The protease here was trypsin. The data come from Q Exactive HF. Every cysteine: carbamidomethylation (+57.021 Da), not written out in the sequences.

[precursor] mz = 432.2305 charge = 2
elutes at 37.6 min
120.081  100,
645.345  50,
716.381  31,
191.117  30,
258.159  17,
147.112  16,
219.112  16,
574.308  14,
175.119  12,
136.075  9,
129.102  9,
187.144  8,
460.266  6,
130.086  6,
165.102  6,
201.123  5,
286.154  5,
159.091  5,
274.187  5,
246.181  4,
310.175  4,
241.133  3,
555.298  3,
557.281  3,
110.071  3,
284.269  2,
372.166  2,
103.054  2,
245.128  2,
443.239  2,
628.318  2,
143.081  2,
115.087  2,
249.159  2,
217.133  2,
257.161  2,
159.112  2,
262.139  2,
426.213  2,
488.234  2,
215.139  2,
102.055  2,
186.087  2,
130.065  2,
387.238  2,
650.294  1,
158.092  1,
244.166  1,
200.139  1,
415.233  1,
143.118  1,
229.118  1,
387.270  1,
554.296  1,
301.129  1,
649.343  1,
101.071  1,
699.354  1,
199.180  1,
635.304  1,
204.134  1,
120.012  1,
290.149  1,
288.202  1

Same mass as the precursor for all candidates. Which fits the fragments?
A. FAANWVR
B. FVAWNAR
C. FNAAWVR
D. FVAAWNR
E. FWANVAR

Candidate A.

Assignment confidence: 99%
Fragment annotation:
175.119	y1+
274.187	y2+
460.266	y3+
574.308	y4+
645.345	y5+
716.381	y6+
219.112	b2+
290.149	b3+
158.092	y1-NH3+
257.161	y2-NH3+
443.239	y3-NH3+
557.281	y4-NH3+
628.318	y5-NH3+
699.354	y6-NH3+
191.117	a2+
115.087	AA-CO internal
143.081	AA internal
186.087	AN internal
258.159	WV-CO internal
286.154	WV internal
301.129	NW internal
372.166	ANW internal
120.081	imm(F)
159.091	imm(W)